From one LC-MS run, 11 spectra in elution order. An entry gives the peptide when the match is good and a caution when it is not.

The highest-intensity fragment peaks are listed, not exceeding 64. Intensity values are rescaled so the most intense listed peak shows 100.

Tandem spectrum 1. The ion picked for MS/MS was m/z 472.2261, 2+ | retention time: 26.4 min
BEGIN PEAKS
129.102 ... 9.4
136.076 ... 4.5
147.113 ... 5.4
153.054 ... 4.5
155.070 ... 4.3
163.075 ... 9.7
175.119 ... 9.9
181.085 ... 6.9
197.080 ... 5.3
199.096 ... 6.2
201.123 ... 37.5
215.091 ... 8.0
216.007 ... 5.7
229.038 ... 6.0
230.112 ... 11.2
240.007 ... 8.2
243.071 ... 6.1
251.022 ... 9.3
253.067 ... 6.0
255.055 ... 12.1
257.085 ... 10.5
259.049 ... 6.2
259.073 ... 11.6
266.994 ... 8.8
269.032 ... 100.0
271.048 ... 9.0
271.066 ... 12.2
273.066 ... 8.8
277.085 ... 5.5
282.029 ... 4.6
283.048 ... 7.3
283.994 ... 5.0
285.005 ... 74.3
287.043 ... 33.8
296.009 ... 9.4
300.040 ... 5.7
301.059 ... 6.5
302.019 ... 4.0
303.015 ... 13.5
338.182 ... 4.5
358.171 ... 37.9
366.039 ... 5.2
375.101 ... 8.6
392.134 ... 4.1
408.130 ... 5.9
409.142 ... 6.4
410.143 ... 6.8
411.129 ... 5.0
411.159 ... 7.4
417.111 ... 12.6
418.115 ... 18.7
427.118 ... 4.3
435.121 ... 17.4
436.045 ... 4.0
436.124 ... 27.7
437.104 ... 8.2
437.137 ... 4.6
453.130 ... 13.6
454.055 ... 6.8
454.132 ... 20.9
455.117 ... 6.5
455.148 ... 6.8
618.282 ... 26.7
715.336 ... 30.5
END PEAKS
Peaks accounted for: 175.119 = y1; 618.282 = y5; 715.336 = y6; 358.171 = y6^2; 201.123 = a2
Leading candidate: DLPGQEER, low, 45%

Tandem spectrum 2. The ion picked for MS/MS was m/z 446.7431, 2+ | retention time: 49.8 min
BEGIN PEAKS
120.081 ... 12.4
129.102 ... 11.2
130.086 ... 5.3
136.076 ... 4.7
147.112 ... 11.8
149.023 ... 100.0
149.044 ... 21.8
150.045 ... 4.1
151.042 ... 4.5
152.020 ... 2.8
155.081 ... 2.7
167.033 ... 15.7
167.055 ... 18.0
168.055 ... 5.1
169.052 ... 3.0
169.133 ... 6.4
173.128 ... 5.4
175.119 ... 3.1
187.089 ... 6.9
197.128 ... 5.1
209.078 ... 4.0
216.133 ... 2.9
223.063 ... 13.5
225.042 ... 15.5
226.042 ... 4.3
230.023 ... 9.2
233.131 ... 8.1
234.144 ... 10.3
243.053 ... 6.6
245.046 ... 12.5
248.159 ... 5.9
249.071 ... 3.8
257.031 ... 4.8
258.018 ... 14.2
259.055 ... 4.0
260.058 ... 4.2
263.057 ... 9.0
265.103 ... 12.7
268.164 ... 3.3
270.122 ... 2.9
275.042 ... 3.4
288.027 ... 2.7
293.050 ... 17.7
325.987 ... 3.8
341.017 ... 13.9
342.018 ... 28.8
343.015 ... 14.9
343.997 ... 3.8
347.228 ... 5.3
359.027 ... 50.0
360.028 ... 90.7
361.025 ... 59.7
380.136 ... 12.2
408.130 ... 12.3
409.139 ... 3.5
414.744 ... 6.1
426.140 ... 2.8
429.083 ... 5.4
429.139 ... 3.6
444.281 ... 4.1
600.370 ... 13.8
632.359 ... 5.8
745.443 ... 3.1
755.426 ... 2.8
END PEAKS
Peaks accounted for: 147.112 = y1; 234.144 = y2; 347.228 = y3; 632.359 = y6; 745.443 = y7; 129.102 = y1-H2O; 130.086 = y1-NH3; 216.133 = y2-H2O; 197.128 = b2-CH4SO; 233.131 = a2; 414.744 = precursor-CH4SO^2
Leading candidate: M[Oxidation]LDGILSK, moderate, 80% / M[Oxidation]LVIDASK, very low, 5%
More than one sequence is compatible with the scan.

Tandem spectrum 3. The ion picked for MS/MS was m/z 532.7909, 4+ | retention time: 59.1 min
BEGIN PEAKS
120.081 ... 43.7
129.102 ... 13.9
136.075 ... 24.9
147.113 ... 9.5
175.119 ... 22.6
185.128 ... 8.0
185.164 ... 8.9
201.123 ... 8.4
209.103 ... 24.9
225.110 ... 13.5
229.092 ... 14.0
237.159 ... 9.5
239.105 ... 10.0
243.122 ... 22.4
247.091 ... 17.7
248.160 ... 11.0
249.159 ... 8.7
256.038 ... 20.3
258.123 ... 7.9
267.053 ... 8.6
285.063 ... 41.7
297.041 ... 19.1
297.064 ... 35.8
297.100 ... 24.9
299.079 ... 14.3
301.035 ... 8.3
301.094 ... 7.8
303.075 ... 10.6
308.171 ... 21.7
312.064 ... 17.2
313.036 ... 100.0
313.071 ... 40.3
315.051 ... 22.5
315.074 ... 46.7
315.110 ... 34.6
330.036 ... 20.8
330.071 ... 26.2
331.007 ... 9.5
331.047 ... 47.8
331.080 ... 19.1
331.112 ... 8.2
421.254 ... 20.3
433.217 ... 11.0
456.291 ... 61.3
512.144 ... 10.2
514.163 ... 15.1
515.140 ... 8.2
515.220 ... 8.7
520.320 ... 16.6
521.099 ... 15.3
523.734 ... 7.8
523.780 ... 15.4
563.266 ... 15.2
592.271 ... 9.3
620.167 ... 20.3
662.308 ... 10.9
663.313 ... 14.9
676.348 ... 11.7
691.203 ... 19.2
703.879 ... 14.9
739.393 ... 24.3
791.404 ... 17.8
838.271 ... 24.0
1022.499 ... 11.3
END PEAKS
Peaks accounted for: 175.119 = y1; 456.291 = y4; 703.879 = y13^2; 739.393 = y14^2; 209.103 = b2; 308.171 = b3; 421.254 = b4; 520.320 = b5
Leading candidate: AHVIVMAATNRPNSID[Dehydrated]PALR, very low, 15% / AHVIVMAATNRPNS[Dehydrated]IDPALR, very low, 10% / AHVIVMAAT[Dehydrated]NRPNSIDPALR, very low, 10%
Same sequence; the site is what is uncertain.

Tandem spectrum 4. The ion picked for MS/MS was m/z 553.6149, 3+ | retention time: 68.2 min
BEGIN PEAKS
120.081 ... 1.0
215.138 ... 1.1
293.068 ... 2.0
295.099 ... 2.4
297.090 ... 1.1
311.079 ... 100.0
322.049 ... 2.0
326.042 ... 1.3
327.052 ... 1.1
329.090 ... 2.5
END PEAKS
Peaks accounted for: nothing assigned
Leading candidate: no confident match

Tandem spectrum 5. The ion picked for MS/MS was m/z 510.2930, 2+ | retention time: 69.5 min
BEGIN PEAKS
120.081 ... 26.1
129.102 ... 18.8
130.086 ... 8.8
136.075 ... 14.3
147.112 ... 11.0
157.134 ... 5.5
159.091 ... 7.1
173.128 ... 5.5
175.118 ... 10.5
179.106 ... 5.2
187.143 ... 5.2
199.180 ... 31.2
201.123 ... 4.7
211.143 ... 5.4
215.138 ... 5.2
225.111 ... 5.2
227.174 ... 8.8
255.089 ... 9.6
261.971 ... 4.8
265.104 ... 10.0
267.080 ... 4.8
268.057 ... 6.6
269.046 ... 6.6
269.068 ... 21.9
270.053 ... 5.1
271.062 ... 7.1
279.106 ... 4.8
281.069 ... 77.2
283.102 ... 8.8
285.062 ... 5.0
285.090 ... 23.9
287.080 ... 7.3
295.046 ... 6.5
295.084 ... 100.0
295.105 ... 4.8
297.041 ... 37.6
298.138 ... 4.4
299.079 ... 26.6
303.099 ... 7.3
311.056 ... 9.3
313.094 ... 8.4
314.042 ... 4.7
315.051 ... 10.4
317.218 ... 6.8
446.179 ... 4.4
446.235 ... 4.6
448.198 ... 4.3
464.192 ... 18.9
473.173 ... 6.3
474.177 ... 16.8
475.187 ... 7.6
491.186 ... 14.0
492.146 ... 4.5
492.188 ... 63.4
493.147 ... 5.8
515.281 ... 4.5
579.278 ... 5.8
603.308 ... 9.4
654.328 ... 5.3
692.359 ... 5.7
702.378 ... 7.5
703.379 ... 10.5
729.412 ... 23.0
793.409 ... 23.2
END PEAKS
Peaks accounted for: 147.112 = y1; 317.218 = y3; 579.278 = y5; 692.359 = y6; 793.409 = y7; 227.174 = b2; 129.102 = y1-H2O; 130.086 = y1-NH3; 515.281 = y5-CH4SO; 729.412 = y7-CH4SO; 199.180 = a2
Leading candidate: LLTLM[Oxidation]DGLK, moderate, 80%

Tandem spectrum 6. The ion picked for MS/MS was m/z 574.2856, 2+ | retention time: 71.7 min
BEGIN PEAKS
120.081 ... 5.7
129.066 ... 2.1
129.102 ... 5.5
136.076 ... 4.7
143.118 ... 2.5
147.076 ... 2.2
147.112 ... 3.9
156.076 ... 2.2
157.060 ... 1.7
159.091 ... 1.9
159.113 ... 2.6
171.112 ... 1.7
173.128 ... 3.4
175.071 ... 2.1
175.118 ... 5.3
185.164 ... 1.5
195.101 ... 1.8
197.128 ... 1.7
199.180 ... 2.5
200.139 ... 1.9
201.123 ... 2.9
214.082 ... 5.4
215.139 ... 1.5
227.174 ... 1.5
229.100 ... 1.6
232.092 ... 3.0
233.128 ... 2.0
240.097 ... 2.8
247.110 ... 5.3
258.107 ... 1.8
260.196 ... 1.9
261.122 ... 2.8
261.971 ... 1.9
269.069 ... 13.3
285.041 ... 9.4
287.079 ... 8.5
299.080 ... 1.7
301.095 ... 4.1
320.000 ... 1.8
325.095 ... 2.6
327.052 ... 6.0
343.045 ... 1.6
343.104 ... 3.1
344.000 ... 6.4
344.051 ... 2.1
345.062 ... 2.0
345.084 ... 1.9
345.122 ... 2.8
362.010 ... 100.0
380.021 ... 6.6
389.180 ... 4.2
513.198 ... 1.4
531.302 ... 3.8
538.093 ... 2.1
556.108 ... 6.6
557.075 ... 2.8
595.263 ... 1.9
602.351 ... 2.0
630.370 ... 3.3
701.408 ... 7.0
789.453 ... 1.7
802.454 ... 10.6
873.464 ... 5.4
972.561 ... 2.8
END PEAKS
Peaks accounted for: 147.112 = y1; 260.196 = y2; 602.351 = y5; 701.408 = y6; 129.102 = y1-H2O
Leading candidate: SM[Oxidation]PDVDLNLK, low, 45%

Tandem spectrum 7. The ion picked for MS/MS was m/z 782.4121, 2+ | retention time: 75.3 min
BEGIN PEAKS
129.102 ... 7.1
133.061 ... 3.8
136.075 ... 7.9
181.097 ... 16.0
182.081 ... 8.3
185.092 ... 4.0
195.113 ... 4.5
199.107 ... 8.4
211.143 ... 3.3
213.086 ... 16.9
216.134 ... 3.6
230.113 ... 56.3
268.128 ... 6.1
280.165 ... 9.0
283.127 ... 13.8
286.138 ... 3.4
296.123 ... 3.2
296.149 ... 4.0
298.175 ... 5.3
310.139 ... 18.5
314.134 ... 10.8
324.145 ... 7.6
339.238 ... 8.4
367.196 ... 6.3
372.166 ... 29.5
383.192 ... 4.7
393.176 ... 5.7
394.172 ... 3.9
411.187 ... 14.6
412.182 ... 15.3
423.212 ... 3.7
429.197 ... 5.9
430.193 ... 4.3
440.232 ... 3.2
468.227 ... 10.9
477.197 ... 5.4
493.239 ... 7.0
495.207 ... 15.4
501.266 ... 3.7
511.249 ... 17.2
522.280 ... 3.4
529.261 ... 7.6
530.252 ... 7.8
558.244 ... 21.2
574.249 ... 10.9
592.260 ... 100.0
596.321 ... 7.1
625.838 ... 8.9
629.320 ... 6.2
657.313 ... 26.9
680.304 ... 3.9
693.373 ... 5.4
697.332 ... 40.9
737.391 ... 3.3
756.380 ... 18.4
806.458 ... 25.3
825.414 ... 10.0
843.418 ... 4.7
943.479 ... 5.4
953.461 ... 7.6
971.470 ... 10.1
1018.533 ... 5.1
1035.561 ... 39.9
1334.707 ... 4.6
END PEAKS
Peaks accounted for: 133.061 = y1; 230.113 = y2; 697.332 = y6; 1035.561 = y9; 430.193 = b5; 529.261 = b6; 1334.707 = b13; 213.086 = y2-NH3; 680.304 = y6-NH3; 1018.533 = y9-NH3; 412.182 = b5-H2O; 511.249 = b6-H2O; 501.266 = a6; 268.128 = internal SPT-H2O; 280.165 = internal PTV-H2O; 286.138 = internal SPT; 298.175 = internal PTV; 339.238 = internal PIK; 468.227 = internal PPC[Carbamidomethyl]I; 693.373 = internal PIKPPC[Carbamidomethyl]
Leading candidate: SGSPTVPIKPPC[Carbamidomethyl]IPN, high, 90%
Modified residues: carbamidomethylation on C12
Explained intensity: 35%
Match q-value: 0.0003
Protein: Calcium/calmodulin-dependent protein kinase type II subunit delta (CAMK2D, Q13557)
Termini: one end was not made by the enzyme

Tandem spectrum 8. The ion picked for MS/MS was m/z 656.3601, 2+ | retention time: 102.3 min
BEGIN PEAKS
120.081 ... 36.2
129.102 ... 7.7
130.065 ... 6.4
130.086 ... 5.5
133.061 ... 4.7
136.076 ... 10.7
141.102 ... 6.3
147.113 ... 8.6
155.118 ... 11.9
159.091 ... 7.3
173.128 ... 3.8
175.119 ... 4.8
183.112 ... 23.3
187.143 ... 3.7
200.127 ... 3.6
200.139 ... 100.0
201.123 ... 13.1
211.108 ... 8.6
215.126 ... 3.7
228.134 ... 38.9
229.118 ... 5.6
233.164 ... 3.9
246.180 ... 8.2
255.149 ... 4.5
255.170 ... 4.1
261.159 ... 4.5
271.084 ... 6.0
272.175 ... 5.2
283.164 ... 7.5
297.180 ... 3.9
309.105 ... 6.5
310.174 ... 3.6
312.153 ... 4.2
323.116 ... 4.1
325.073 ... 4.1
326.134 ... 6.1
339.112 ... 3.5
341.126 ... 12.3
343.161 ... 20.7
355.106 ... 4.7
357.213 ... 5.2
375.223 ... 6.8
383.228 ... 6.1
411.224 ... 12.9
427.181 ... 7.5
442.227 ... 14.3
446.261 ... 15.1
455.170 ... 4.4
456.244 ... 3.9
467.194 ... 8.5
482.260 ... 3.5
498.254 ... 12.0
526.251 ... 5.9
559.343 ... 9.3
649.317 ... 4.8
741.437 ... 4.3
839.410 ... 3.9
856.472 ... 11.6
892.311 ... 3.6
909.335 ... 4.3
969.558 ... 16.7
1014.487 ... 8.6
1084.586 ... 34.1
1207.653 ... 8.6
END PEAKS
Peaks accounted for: 147.113 = y1; 246.180 = y2; 375.223 = y3; 446.261 = y4; 559.343 = y5; 856.472 = y8; 969.558 = y9; 1084.586 = y10; 228.134 = b2; 343.161 = b3; 456.244 = b4; 129.102 = y1-H2O; 130.086 = y1-NH3; 357.213 = y3-H2O; 211.108 = b2-NH3; 326.134 = b3-NH3; 200.139 = a2; 155.118 = internal S[Dehydrated]I-CO; 183.112 = internal S[Dehydrated]I; 201.123 = internal LD-CO; 229.118 = internal LD; 411.224 = internal LDS[Dehydrated]I
Leading candidate: NLDLDS[Dehydrated]IIAEVK, moderate, 75% / NLDLD[Dehydrated]SIIAEVK, very low, 10%
Same sequence; the site is what is uncertain.

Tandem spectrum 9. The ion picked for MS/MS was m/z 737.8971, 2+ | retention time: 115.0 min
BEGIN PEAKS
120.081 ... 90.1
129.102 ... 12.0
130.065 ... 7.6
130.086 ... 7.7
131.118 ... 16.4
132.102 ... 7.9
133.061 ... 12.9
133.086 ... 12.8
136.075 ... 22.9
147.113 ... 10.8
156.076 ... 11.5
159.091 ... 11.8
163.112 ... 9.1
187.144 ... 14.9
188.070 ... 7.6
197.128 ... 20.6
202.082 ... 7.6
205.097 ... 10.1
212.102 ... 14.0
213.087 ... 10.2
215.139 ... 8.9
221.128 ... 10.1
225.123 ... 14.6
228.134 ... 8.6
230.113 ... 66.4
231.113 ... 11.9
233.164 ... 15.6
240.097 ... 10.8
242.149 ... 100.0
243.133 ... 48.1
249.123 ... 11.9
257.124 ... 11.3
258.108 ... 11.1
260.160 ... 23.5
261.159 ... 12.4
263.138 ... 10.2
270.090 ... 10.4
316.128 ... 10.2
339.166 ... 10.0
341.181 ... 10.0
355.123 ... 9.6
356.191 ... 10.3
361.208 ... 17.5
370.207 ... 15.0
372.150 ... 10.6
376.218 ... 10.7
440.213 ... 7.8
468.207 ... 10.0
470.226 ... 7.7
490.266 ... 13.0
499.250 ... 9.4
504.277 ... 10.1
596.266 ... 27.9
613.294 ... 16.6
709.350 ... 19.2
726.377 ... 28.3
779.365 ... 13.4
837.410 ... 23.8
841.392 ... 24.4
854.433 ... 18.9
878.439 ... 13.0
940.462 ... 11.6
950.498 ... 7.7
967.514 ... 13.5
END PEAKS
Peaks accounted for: 132.102 = y1; 260.160 = y2; 361.208 = y3; 242.149 = b2; 370.207 = b3; 499.250 = b4; 613.294 = b5; 726.377 = b6; 854.433 = b7; 967.514 = b8; 243.133 = y2-NH3; 490.266 = y4-H2O; 225.123 = b2-NH3; 596.266 = b5-NH3; 709.350 = b6-NH3; 837.410 = b7-NH3; 950.498 = b8-NH3; 212.102 = internal TQ-H2O; 221.128 = internal FT-CO; 228.134 = internal NL; 230.113 = internal TQ; 231.113 = internal FT-H2O; 233.164 = internal IF-CO; 240.097 = internal QE-H2O; 249.123 = internal FT; 257.124 = internal QQ; 258.108 = internal QE; 261.159 = internal IF; 356.191 = internal NLQ; 372.150 = internal QEN; 120.081 = Imm-F
Leading candidate: LQQENLQIFTQL, very high, 99%
Modified residues: none
Explained intensity: 65%
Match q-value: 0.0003
Protein: Serine/threonine-protein kinase Nek9 (NEK9, Q8TD19)
Termini: one end was not made by the enzyme

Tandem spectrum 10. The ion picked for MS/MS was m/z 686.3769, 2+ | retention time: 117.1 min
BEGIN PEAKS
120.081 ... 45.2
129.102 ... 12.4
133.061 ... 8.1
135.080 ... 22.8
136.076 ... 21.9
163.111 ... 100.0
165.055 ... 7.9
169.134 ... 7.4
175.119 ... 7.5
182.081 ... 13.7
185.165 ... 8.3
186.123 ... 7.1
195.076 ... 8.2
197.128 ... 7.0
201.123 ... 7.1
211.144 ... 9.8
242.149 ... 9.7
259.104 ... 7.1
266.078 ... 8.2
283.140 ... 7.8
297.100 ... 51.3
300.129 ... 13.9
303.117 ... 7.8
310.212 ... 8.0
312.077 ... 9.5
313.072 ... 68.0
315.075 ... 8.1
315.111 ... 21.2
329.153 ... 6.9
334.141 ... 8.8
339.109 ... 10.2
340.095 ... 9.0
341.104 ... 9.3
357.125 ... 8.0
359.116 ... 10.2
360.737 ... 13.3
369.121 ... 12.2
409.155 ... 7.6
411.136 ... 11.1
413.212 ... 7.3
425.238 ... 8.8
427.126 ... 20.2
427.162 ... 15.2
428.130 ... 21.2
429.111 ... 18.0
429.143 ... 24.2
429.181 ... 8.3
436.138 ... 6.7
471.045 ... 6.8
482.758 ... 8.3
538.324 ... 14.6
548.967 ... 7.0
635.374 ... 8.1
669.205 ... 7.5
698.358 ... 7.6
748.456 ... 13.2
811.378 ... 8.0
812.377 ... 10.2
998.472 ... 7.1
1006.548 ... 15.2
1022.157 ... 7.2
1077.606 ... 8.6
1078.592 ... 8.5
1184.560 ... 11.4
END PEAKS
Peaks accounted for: 182.081 = y1; 211.144 = b2; 310.212 = b3; 538.324 = b5; 635.374 = b6; 748.456 = b7; 1006.548 = b10; 1077.606 = b11; 136.076 = Imm-Y
Leading candidate: LPVIDPISGNALY, high, 90%
Modified residues: none
Explained intensity: 13%
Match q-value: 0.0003
Protein: 5'-AMP-activated protein kinase subunit gamma-2 (PRKAG2, Q9UGJ0)
Termini: one end was not made by the enzyme

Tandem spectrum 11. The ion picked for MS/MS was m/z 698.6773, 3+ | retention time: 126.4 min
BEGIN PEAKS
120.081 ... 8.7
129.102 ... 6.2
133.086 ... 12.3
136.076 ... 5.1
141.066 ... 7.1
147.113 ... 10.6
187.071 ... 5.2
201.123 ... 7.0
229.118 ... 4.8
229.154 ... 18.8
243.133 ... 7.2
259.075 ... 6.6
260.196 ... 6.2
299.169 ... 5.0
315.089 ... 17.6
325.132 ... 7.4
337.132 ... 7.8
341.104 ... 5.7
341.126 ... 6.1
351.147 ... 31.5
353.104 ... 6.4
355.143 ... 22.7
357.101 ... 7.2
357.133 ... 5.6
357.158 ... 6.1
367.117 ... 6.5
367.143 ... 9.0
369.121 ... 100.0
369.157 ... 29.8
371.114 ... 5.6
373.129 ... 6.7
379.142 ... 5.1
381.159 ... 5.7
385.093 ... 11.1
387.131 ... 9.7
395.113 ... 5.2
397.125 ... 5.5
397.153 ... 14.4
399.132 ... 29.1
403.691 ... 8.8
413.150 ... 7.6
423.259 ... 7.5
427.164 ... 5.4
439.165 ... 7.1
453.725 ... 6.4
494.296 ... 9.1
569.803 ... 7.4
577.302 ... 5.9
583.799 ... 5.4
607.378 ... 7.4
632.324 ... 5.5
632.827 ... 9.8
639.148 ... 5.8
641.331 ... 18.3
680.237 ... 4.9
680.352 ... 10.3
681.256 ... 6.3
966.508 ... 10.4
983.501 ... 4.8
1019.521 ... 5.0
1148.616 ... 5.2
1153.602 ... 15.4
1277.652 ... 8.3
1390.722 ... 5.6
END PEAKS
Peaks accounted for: 147.113 = y1; 260.196 = y2; 423.259 = y3; 494.296 = y4; 607.378 = y5; 966.508 = y8; 1148.616 = y10; 1277.652 = y11; 1390.722 = y12; 187.071 = b2; 129.102 = y1-H2O; 136.076 = Imm-Y
Leading candidate: ADLEM[Oxidation]QIES[Dehydrated]LTEELAYLK, very low, 30%

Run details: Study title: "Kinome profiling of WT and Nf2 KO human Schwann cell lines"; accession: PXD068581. The sample originates from Homo sapiens. Sample details: strain: hTERT ipn02.3 2lambda Schwann cell line; material: cultured Schwann cells; genotype: NF2 knockout; clone: NF2 knockout clone 3; medium: DMEM with 10% fetal bovine serum; extract: multiplexed kinase inhibitor bead (MIB) enrichment. Proteolysis was carried out with trypsin. The mass spectrometer used was Q Exactive HF, with HCD as the fragmentation method.